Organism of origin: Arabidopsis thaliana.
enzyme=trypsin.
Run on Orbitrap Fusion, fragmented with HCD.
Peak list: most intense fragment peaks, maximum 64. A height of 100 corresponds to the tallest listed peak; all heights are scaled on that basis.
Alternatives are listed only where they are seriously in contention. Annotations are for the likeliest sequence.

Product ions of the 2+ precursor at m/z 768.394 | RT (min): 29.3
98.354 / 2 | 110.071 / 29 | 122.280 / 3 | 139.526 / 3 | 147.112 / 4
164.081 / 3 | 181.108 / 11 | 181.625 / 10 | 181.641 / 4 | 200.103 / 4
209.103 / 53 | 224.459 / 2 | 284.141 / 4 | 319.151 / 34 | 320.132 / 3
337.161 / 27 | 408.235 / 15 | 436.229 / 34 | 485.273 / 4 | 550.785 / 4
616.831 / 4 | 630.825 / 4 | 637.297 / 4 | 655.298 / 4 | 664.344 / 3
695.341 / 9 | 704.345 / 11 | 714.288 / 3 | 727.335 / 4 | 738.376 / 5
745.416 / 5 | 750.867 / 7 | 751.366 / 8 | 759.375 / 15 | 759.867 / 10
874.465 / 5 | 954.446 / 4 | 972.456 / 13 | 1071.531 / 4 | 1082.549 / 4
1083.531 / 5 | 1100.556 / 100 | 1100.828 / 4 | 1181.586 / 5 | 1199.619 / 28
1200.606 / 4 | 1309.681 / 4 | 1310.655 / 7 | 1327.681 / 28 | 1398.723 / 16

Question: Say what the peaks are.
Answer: 110.071: H immonium, 147.112: y1, 181.108: a2, 200.103: int AQ, 209.103: b2, 319.151: b3-18, 320.132: b3-17, 337.161: b3, 408.235: a4, 436.229: b4, 550.785: y9^2, 630.825: b11^2, 664.344: y11^2, 695.341: b12^2, 745.416: y6, 874.465: y7, 1082.549: y9-18, 1083.531: y9-17, 1100.556: y9, 1199.619: y10, 1309.681: y11-18, 1310.655: y11-17, 1327.681: y11, 1398.723: y12

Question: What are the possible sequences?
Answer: HAQVPEEARELEK (prob. 99%)

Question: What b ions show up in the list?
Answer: b2, b3, b4, b11 and b12.

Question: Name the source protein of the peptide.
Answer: Chaperone protein ClpC1, chloroplastic (CLPC1, Q9FI56), residues 500 to 512.

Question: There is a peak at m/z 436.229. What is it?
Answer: The signal at m/z 436.229 is annotated b4: the first 4 residues (HAQV), charge 1+.